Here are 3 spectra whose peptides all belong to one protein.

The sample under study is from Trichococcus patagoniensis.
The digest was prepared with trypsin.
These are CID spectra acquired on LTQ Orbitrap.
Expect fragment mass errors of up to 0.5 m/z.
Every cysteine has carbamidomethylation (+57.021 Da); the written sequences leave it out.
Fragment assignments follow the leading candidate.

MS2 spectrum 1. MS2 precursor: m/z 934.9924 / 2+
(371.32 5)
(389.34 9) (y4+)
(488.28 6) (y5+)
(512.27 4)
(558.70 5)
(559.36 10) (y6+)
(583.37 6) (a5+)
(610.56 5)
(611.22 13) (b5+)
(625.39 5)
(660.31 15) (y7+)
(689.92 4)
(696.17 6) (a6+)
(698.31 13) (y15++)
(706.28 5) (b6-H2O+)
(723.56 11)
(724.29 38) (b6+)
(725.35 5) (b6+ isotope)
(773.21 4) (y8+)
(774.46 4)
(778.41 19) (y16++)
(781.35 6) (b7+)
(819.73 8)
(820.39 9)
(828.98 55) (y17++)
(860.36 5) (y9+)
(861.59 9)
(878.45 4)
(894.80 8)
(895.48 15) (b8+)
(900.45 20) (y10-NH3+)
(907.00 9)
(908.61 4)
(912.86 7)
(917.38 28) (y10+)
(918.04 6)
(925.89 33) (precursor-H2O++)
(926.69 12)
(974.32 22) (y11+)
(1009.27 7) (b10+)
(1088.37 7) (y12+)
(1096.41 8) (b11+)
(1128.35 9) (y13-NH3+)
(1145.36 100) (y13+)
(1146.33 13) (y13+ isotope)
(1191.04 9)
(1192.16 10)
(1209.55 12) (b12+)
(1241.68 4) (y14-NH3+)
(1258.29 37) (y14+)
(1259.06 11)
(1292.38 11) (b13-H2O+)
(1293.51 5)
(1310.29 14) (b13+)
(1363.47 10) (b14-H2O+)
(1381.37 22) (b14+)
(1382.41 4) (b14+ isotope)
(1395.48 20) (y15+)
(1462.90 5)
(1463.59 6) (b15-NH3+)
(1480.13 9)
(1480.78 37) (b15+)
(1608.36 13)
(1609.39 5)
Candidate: IVTCHIGNGGSITAVQGGK
Confidence in the match: very strong, 99%

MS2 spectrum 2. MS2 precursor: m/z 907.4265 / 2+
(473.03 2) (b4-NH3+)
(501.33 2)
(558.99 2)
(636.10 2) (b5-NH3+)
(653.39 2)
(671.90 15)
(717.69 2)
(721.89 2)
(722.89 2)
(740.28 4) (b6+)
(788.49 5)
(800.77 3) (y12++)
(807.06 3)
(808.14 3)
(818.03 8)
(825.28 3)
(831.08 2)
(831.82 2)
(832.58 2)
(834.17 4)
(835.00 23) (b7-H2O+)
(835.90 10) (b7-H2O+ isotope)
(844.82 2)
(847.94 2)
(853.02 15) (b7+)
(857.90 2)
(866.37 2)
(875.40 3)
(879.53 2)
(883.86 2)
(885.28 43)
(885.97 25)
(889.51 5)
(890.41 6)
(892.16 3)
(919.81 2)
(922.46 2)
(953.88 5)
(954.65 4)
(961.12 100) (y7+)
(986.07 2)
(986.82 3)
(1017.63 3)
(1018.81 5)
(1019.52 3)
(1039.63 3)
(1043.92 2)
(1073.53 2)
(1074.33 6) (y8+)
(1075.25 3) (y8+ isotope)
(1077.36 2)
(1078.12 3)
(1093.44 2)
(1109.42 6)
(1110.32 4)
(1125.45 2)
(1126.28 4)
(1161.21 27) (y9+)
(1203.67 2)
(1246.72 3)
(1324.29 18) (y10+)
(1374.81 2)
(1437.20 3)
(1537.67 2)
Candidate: VNYLYSIPM[Oxidation]DYYEK
Confidence in the match: very strong, 99%

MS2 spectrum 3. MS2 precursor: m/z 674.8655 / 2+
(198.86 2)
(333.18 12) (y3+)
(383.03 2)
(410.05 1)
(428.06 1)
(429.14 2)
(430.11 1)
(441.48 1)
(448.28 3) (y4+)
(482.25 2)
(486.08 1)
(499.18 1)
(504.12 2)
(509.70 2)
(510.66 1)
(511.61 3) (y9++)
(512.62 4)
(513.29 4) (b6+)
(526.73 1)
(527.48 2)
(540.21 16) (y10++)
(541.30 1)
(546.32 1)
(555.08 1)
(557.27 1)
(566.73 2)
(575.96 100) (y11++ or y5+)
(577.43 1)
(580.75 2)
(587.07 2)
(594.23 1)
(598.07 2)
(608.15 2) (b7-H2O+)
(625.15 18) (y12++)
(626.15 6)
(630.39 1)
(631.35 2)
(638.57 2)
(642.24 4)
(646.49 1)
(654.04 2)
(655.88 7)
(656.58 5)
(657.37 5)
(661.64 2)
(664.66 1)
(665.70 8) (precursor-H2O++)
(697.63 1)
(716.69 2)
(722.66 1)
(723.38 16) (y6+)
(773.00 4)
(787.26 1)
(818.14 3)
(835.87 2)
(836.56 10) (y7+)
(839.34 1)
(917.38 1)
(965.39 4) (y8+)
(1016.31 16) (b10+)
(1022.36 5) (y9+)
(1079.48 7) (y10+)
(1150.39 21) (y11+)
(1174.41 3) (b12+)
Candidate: VVAGGEIFKDSAR
Confidence in the match: very strong, 99%

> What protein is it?
Acetate kinase (ackA, A0A2T5IR71).

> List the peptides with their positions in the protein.
VVAGGEIFKDSAR (91-103), VNYLYSIPMDYYEK (157-170), IVTCHIGNGGSITAVQGGK (203-221).

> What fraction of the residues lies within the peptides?
46 out of 396 residues (12%).